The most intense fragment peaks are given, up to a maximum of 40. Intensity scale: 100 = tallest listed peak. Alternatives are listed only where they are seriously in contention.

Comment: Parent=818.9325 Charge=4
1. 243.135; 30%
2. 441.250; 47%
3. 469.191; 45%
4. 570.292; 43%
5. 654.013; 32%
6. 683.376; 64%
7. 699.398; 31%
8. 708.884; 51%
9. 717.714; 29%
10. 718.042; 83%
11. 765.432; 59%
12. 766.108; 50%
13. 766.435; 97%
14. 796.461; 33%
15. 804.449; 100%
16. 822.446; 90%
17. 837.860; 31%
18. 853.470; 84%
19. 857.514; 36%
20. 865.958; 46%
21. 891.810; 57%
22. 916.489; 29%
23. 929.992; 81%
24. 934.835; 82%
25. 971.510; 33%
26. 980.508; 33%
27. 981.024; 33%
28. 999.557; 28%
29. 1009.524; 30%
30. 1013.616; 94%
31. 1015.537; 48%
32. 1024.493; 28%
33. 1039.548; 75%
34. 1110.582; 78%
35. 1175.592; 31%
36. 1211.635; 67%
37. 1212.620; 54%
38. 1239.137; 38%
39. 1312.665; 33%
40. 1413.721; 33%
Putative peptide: IDEIRRTVYVGNLNSQTTTADQLLEFFK isolated at M+1 0.90
Formula: C145H231N39O47 | Intensity explained: 43% | Cleavages seen: 13 of 27 | From protein: Splicing regulatory glutamine/lysine-rich protein 1 (SREK1, Q8WXA9) | Position in protein: 61-88 | Organism: Homo sapiens | Measured neutral mass: 3271.701 Da (M+1 peak)
Peak identities: 441.250 is y3 | 570.292 is y4 | 683.376 is y5 | 796.461 is y6 | 1039.548 is y8 | 1110.582 is y9 | 1211.635 is y10 | 1413.721 is y12 | 708.884 is b12^2+ | 765.432 is b13^2+ | 822.446 is b14^2+ | 865.958 is b15^2+ | 929.992 is b16^2+ | 980.508 is b17^2+ | 654.013 is b17^3+ | 971.510 is b17-18^2+ | 243.135 is internal EI

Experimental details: Derived from Homo sapiens. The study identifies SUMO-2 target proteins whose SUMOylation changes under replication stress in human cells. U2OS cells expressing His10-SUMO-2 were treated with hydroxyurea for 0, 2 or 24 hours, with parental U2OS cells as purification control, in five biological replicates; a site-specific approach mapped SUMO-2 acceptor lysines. Recorded for this sample: strain: U2OS; treatment: hydroxyurea; time: 24 h; extract: His10-SUMO-2 conjugate purification (denaturing). Digestion of the proteins employed trypsin. The fragmentation method was HCD.